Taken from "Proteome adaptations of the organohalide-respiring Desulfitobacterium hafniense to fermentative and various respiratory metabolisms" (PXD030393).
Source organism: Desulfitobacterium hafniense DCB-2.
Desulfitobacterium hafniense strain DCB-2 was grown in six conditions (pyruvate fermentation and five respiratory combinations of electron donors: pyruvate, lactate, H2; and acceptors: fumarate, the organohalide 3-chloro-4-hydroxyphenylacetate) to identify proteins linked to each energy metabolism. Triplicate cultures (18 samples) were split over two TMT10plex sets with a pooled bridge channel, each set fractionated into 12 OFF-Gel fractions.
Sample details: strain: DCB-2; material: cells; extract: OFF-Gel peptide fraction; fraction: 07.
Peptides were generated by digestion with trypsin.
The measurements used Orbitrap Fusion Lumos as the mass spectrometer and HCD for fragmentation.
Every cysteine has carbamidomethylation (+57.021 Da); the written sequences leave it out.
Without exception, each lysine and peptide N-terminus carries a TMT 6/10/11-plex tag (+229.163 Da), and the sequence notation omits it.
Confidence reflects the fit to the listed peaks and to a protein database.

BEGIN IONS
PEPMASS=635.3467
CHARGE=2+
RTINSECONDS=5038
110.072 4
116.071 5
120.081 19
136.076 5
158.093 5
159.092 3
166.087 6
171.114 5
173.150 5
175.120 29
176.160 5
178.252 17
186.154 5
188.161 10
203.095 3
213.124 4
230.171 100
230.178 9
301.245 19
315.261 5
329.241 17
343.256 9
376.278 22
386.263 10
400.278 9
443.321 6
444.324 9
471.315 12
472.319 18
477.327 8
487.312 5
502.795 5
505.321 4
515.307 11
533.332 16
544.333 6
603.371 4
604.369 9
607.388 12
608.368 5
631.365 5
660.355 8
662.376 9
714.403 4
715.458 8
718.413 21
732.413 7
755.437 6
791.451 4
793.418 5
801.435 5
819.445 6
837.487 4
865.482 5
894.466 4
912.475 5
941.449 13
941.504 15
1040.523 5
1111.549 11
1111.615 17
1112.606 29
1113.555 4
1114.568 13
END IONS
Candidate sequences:
* VGFANFTER | 99%
PTMs: only the fixed ones
Calculated mass: 1268.6716 Da
Precursor error: +5.7 ppm
Intensity explained: 40%
Fragment ions: y1 175.120, y8 941.449, b1 329.241, b2 386.263, b3 533.332, b4 604.369, b5 718.413, b6 865.482, y1-NH3 158.093, a1 301.245, a6 837.487, F immonium 120.081, whole tag 230.171